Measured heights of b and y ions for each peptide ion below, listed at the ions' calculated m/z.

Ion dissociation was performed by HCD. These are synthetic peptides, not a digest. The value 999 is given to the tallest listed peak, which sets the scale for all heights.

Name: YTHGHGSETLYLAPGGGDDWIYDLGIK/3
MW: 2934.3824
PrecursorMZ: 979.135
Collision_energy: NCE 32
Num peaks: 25
147.113 379 y1
260.197 65 y2
317.218 328 y3
430.302 540 y4
485.704 361 b9²⁺
542.246 999 b10²⁺
545.329 184 y5
623.778 891 b11²⁺
680.320 315 b12²⁺
708.393 462 y6
753.367 970 y14²⁺
788.886 71 y15²⁺
821.477 220 y7
970.401 270 b9
1007.556 364 y8
1083.485 706 b10
1098.547 195 y20²⁺
1122.583 108 y9
1170.573 84 y22²⁺
1246.549 685 b11
1294.631 80 y11
1359.633 273 b12
1408.674 302 y13
1430.670 425 b13
1505.727 941 y14

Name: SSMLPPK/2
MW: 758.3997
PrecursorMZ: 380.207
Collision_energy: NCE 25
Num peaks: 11
147.113 57 y1
175.071 168 b2
244.166 166 y2
293.175 35 y5²⁺
306.112 98 b3
336.691 9 y6²⁺
341.218 999 y3
419.196 22 b4
454.302 237 y4
585.343 264 y5
672.375 92 y6

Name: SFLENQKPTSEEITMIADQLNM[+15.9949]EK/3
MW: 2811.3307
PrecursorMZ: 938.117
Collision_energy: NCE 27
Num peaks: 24
147.113 46 y1
235.108 160 b2
276.155 101 y2
348.192 122 b3
423.191 151 y3
537.234 408 y4
650.318 133 y5
695.828 458 b12²⁺
719.336 201 b6
752.370 138 b13²⁺
778.376 186 y6
802.894 484 b14²⁺
847.431 96 b7
868.414 207 b15²⁺
893.403 764 y7
960.475 113 b17²⁺
964.440 999 y8
1077.525 506 y9
1208.565 242 y10
1261.606 83 b11
1309.613 304 y11
1390.649 137 b12
1503.733 97 b13
1604.780 100 b14

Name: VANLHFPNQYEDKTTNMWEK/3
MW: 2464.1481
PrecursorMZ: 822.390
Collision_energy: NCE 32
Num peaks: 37
147.113 406 y1
171.113 280 b2
276.155 302 y2
285.156 689 b3
398.240 154 b4
447.235 33 b8²⁺
462.235 264 y3
511.264 118 b9²⁺
519.258 158 y8²⁺
535.299 553 b5
576.771 122 y9²⁺
592.796 35 b10²⁺
593.275 164 y4
682.367 749 b6
707.318 170 y5
722.824 93 y11²⁺
786.854 28 y12²⁺
808.366 323 y6
829.402 36 b14²⁺
843.875 114 y13²⁺
892.401 999 y14²⁺
909.413 602 y7
936.947 156 b16²⁺
965.936 860 y15²⁺
1002.468 127 b17²⁺
1021.521 271 b9
1034.465 598 y16²⁺
1037.508 237 y8
1091.007 89 y17²⁺
1148.029 89 y18²⁺
1152.535 324 y9
1160.029 32 b19²⁺
1184.585 101 b10
1281.578 235 y10
1313.627 99 b11
1428.654 110 b12
1444.641 97 y11

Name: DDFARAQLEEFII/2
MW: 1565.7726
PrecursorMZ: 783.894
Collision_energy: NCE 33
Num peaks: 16
132.102 65 y1
231.061 47 b2
245.186 179 y2
378.130 36 b3
402.685 33 b7²⁺
459.227 53 b8²⁺
523.749 106 b9²⁺
588.270 77 b10²⁺
605.268 82 b5
676.305 39 b6
804.363 217 b7
917.448 232 b8
1046.490 289 b9
1175.533 999 b10
1322.601 600 b11
1435.685 26 b12

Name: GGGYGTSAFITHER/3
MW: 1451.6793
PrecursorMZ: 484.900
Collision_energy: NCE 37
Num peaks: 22
115.050 211 b2
172.072 134 b3
175.119 272 y1
221.114 53 y3²⁺
271.638 71 y4²⁺
304.162 144 y2
328.180 59 y5²⁺
335.135 9 b4
401.714 134 y6²⁺
437.233 77 y7²⁺
441.220 318 y3
480.749 80 y8²⁺
493.204 3 b6
531.272 26 y9²⁺
542.268 999 y4
559.783 44 y10²⁺
655.352 632 y5
802.421 519 y6
873.458 208 y7
960.490 201 y8
1061.537 16 y9
1118.559 42 y10

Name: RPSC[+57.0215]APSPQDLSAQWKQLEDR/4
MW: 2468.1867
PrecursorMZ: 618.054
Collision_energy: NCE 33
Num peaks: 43
175.119 217 y1
251.116 32 b4²⁺
254.161 59 b2
286.634 78 b5²⁺
290.146 166 y2
335.160 68 b6²⁺
341.193 20 b3
378.677 56 b7²⁺
394.717 32 y6²⁺
419.188 85 y3
427.203 23 b8²⁺
487.756 32 y7²⁺
491.232 17 b9²⁺
501.224 243 b4
532.273 147 y4
548.746 9 b10²⁺
551.786 37 y8²⁺
571.957 375 y14³⁺
572.261 999 b5
587.304 81 y9²⁺
600.967 11 y15³⁺
605.288 10 b11²⁺
630.820 218 y10²⁺
633.318 12 y16³⁺
660.331 308 y5
669.314 24 b6
687.362 207 y11²⁺
710.341 31 y18³⁺
727.357 11 b19³⁺
744.876 409 y12²⁺
756.346 739 b7
788.426 233 y6
808.905 185 y13²⁺
857.431 429 y14²⁺
900.947 64 y15²⁺
949.474 38 y16²⁺
974.505 198 y7
1096.484 24 b10
1102.564 84 y8
1173.601 72 y9
1260.633 118 y10
1373.717 38 y11
1488.744 39 y12

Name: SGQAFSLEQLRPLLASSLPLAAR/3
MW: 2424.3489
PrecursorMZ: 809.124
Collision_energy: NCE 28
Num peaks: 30
145.061 70 b2
175.119 32 y1
264.169 20 y5²⁺
273.119 429 b3
344.156 392 b4
491.225 184 b5
527.330 233 y5
578.257 45 b6
604.872 62 y12²⁺
609.317 89 b11²⁺
640.414 39 y6
682.922 273 y13²⁺
691.341 30 b7
714.386 29 b13²⁺
727.446 85 y7
739.464 131 y14²⁺
770.928 34 b14²⁺
803.494 301 y15²⁺
806.446 23 b15²⁺
814.478 133 y8
820.384 17 b8
868.015 424 y16²⁺
885.515 133 y9
924.557 287 y17²⁺
968.073 999 y18²⁺
998.599 45 y10
1041.607 764 y19²⁺
1077.126 567 y20²⁺
1208.736 145 y12
1217.627 55 b11

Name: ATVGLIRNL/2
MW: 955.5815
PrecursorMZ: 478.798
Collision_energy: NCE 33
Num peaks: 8
132.102 462 y1
173.092 195 b2
329.182 31 b4
402.246 109 y3
515.330 336 y4
628.414 133 y5
685.436 999 y6
784.504 433 y7

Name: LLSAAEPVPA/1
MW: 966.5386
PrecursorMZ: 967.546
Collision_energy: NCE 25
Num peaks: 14
187.108 591 y2
227.175 14 b2
286.176 19 y3
314.207 16 b3
383.229 562 y4
456.282 136 b5
512.271 122 y5
583.309 26 y6
585.324 638 b6
654.346 23 y7
682.377 169 b7
741.378 44 y8
781.445 999 b8
878.498 27 b9

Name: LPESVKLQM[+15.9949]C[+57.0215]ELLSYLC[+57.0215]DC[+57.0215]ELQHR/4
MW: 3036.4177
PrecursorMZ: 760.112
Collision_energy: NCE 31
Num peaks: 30
175.119 483 y1
211.144 417 b2
277.164 93 y4²⁺
312.178 536 y2
340.187 188 b3
421.701 249 y6²⁺
427.219 78 b4
440.236 432 y3
479.214 111 y7²⁺
526.287 131 b5
553.320 413 y4
559.229 444 y8²⁺
615.771 469 y9²⁺
666.320 442 b11²⁺
682.363 308 y5
697.303 283 y10²⁺
722.862 339 b12²⁺
740.819 597 y11²⁺
797.361 481 y12²⁺
822.920 99 b14²⁺
842.394 355 y6
853.903 284 y13²⁺
900.087 336 y21³⁺
943.101 208 y22³⁺
957.421 616 y7
998.440 154 y15²⁺
1117.451 999 y8
1230.535 317 y9
1393.599 142 y10
1480.631 188 y11

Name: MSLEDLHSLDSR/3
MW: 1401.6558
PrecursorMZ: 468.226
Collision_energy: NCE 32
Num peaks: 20
175.119 48 y1
219.080 109 b2
262.151 999 y2
332.164 5 b3
357.680 205 y6²⁺
377.178 60 y3
414.222 96 y7²⁺
461.206 2 b4
471.736 105 y8²⁺
490.262 77 y4
536.257 150 y9²⁺
571.263 2 b10²⁺
576.233 4 b5
577.294 480 y5
592.799 111 y10²⁺
636.315 192 y11²⁺
714.353 348 y6
827.437 91 y7
942.464 117 y8
1071.506 93 y9